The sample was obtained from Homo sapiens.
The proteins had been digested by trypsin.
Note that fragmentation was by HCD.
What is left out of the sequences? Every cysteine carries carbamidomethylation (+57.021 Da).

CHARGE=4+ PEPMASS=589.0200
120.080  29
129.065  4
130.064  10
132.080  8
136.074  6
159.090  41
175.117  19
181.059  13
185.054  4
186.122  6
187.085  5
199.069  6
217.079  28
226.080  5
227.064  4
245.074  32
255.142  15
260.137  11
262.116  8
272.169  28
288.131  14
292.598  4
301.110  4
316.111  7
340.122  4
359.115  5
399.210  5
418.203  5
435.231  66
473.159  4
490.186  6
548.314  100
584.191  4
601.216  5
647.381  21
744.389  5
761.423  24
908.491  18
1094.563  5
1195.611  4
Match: DEGGNQQ(+0.98)DEAITWFNVIYPR
Est. probability: 60%
Runners-up: DEGGNQQDEAITWFNVIYPR selected as M+1 (35%)
Explained peaks (top candidate):
m/z 120.080: imm(F)
m/z 136.074: imm(Y)
m/z 159.090: imm(W)
m/z 175.117: y1
m/z 217.079: a2
m/z 227.064: b2-H2O
m/z 245.074: b2
m/z 255.142: y2-NH3
m/z 260.137: internal TW-CO
m/z 262.116: internal FN
m/z 272.169: y2
m/z 288.131: internal TW
m/z 316.111: internal DEA
m/z 359.115: b4
m/z 418.203: y3-NH3
m/z 435.231: y3
m/z 473.159: b5
m/z 548.314: y4
m/z 584.191: b6-NH3
m/z 601.216: b6
m/z 647.381: y5
m/z 744.389: y6-NH3
m/z 761.423: y6
m/z 908.491: y7
m/z 1094.563: y8
m/z 1195.611: y9